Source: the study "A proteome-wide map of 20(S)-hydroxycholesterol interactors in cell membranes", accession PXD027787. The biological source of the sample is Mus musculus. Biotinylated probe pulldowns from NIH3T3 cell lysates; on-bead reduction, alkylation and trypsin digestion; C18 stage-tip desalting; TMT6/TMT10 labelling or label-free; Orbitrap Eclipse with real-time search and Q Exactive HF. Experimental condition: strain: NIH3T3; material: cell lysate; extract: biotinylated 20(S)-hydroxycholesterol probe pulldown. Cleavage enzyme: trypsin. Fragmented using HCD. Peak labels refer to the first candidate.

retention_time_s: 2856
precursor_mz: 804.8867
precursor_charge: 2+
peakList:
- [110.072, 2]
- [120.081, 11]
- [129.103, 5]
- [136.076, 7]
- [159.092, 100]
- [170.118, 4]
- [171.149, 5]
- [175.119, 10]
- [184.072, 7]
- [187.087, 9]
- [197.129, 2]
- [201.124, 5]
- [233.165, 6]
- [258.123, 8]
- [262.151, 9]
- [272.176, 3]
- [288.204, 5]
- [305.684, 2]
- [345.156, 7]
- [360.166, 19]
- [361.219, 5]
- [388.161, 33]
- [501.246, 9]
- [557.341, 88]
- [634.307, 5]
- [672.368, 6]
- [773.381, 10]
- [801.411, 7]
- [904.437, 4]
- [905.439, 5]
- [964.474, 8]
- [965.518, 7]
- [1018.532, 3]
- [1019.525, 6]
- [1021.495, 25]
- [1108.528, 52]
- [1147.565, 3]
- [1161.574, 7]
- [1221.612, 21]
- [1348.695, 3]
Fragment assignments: y1 +R (175.119); y2 +S (262.151); y3 +V (361.219); y5 +PV (557.341); y6 +D (672.368); y7 +E (801.411); y8 +Y (964.474); y9 +G (1021.495); y10 +S (1108.528); y11 +L (1221.612); b3 +(carb)-SAW (388.161); b4 +L (501.246); b2-H2O (184.072); a3 (360.166); int. PV (197.129); int. LS (201.124); int. AW (258.123); immonium Y (136.076); immonium W (159.092)
Plausible peptides:
1. (carb)-SAWLSGYEDPVVSR [0.85]
Modified residues: carbamylation on the N-terminus | Formula: C71H105N19O24 | Calculated mass: 1607.7580 Da | Bond coverage: 10 of 13 | Source protein: Prolyl 4-hydroxylase subunit alpha-1 (P4ha1, Q60715) | Location: 383-396 | Order taken from the database: S1-W3, P10-V11